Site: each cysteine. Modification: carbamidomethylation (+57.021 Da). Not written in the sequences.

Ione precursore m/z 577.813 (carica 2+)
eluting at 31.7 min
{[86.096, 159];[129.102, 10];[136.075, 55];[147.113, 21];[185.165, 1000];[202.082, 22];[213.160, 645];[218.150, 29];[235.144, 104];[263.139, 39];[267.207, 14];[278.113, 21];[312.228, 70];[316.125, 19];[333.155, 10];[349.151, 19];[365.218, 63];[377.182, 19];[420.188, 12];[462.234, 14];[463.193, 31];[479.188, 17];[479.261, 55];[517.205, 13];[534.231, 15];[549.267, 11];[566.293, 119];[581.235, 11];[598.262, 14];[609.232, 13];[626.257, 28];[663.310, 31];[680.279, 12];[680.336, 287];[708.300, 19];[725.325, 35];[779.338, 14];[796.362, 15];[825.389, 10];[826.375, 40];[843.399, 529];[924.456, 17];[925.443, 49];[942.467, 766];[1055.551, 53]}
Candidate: VIVYNSNFAK (prob. 99%)
Intensity explained: 96%; Bond coverage: 9 of 9; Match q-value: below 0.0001; Neutral mass: 1153.611 Da; Order not shown by the fragments: none
Annotated peaks:
a(2)	185.17
y(8)	942.47
b(2)	213.16
y(7)	843.40
y(6)	680.34
immonium L/I	86.10
y(5)	566.29
internal VY-28	235.14
b(3)	312.23
y(3)	365.22
y(4)	479.26
immonium Y	136.08
y(9)	1055.55
y(8)-17	925.44
y(7)-17	826.38
internal VY	263.14
y(6)-17	663.31
internal NSNF	463.19
y(2)	218.15
internal NS	202.08
y(1)	147.11
internal YN	278.11
internal VYN	377.18
internal SNF	349.15
internal NSN	316.13
y(8)-18	924.46
internal YNSN	479.19
y(4)-17	462.23
internal SNFA	420.19
y(5)-17	549.27
internal NFA	333.16
y(1)-18	129.10
y(7)-18	825.39

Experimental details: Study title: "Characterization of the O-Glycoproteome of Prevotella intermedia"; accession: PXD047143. organism=Prevotella intermedia ATCC 25611 = DSM 20706. Recorded for this sample: strain: ATCC 25611. Enzyme: trypsin. The instrument was Orbitrap Fusion Lumos.